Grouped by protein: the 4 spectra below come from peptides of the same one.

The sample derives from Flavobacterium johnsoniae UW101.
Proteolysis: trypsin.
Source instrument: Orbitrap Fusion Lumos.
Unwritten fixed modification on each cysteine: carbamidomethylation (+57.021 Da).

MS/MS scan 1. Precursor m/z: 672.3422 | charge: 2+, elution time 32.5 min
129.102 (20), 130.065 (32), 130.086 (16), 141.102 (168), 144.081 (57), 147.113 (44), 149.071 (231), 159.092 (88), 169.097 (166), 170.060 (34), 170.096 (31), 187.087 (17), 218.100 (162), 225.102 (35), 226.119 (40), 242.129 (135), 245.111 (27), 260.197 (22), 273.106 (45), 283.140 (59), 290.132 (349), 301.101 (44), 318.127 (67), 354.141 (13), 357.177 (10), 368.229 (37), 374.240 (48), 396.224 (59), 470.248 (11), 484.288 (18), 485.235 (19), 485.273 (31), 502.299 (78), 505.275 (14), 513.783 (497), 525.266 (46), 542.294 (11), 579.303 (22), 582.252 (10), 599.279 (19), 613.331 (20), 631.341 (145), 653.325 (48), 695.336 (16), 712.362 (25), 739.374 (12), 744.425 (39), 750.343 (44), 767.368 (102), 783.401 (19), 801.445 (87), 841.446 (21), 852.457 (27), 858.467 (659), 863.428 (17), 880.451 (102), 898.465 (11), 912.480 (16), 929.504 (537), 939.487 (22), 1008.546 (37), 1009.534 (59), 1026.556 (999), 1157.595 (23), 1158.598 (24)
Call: WMPAGGIEQNIK - 99%
Assignments:
129.10 y1-18
130.09 y1-17
141.10 int(PA-28)
147.11 y1
159.09 imm(W)
169.10 int(PA)
226.12 int(PAG)
260.20 y2
283.14 int(PAGG)
290.13 a2
318.13 b2
357.18 int(GGIE)
374.24 y3
396.22 int(PAGGI)
484.29 y4-18
485.24 int(IEQN)
485.27 y4-17
502.30 y4
505.28 y10-17^2+
513.78 y10^2+
525.27 int(PAGGIE)
579.30 y11^2+
582.25 b6-18
613.33 y5-18
631.34 y5
695.34 b7-18
744.43 y6
801.45 y7
841.45 y8-17
858.47 y8
912.48 y9-17
929.50 y9
1008.55 y10-18
1009.53 y10-17
1026.56 y10
1157.60 y11
1158.60 y11 iso1

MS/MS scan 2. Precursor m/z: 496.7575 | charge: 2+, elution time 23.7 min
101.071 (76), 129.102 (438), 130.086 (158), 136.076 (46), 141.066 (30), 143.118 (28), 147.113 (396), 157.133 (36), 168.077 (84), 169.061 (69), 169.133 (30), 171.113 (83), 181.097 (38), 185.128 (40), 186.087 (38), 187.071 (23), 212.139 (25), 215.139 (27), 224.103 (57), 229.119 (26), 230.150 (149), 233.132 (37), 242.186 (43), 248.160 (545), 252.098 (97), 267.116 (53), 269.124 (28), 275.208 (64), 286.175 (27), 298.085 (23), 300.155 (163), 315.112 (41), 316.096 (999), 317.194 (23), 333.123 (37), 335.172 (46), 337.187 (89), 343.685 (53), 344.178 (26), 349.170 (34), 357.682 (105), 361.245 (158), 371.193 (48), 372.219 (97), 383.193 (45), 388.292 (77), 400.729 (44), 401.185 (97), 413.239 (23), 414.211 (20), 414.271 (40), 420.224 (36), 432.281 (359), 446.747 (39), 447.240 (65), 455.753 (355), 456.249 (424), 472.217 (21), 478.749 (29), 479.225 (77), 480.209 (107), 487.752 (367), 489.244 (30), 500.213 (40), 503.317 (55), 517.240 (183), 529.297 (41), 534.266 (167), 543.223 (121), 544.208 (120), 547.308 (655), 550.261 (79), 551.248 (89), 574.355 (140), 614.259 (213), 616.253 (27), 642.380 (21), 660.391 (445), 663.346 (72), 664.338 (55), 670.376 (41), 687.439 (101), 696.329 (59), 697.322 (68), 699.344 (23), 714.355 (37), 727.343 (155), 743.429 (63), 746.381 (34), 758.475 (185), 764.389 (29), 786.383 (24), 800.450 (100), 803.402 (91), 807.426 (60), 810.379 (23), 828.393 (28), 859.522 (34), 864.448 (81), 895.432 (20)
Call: QGM[Oxidation]IDALTK - 99%
Assignments:
101.07 a1
129.10 y1-18
130.09 y1-17
147.11 y1
157.13 int(AL-28)
168.08 b2-18
169.06 b2-17
185.13 int(AL)
186.09 b2
187.07 int(DA)
215.14 int(LT)
229.12 int(ID)
230.15 y2-18
248.16 y2
269.12 b3-64
286.18 int(ALT)
300.16 int(IDA)
315.11 b3-18
316.10 b3-17
333.12 b3
361.25 y3
413.24 int(IDAL)
414.27 y4-18
432.28 y4
487.75 prec-18^2+
529.30 y5-18
543.22 b5-18
544.21 b5-17
547.31 y5
614.26 b6-18
642.38 y6-18
660.39 y6
727.34 b7-18
743.43 y7-64
800.45 y8-64
807.43 y7
828.39 b8-18
864.45 y8
Probable co-eluting peptide: KQYNPTAIADLKK/3 at m/z 497.28, with y2 275.21, y3 388.29, b3 420.22, y4 503.32, b4 534.27, y5 574.36, y6 687.44, y7 758.48, b7 803.40, y8 859.52

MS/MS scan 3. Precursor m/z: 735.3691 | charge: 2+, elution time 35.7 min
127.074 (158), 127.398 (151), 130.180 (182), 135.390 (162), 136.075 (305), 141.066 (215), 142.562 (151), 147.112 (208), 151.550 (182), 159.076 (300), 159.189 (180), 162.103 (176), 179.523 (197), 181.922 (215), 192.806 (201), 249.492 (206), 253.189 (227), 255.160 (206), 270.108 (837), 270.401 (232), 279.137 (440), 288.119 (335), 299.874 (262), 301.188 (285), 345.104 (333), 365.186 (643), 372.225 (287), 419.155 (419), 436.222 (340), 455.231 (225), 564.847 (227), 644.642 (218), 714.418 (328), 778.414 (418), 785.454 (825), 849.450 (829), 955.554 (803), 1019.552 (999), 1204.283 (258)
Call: ASEYGLATQIAAM[Oxidation]K - 99%
Assignments:
136.08 imm(Y)
141.07 b2-18
147.11 y1
159.08 b2
270.11 b3-18
288.12 b3
301.19 y3-64
365.19 y3
372.23 y4-64
436.22 y4
714.42 y7-64
778.41 y7
785.45 y8-64
849.45 y8
955.55 y10-64
1019.55 y10

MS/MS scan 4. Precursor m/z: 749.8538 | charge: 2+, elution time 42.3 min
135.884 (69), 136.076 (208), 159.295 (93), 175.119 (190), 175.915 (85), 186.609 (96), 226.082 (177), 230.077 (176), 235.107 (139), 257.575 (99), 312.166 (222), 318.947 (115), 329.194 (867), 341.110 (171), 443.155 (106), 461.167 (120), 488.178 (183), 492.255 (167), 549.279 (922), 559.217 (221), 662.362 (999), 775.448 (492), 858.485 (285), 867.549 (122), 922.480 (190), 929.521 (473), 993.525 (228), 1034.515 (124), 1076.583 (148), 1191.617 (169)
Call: ENDFAM[Oxidation]ILGYPGR - 99%
Assignments:
136.08 imm(Y)
175.12 y1
226.08 b2-18
230.08 int(ND)
312.17 y3-17
329.19 y3
341.11 b3-18
488.18 b4-18
492.26 y4
549.28 y5
559.22 b5-18
662.36 y6
775.45 y7
858.49 y8-64
922.48 y8
929.52 y9-64
993.53 y9
1076.58 y10-64
1191.62 y11-64

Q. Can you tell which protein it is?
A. Dipeptidyl-peptidase (Fjoh_0416, A5FMW8).

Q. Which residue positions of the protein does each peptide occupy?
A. ENDFAMILGYPGR (259-271), WMPAGGIEQNIK (275-286), QGMIDALTK (332-340), ASEYGLATQIAAMK (460-473).

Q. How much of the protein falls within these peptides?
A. The covered part amounts to 48 of 714 residues (7%).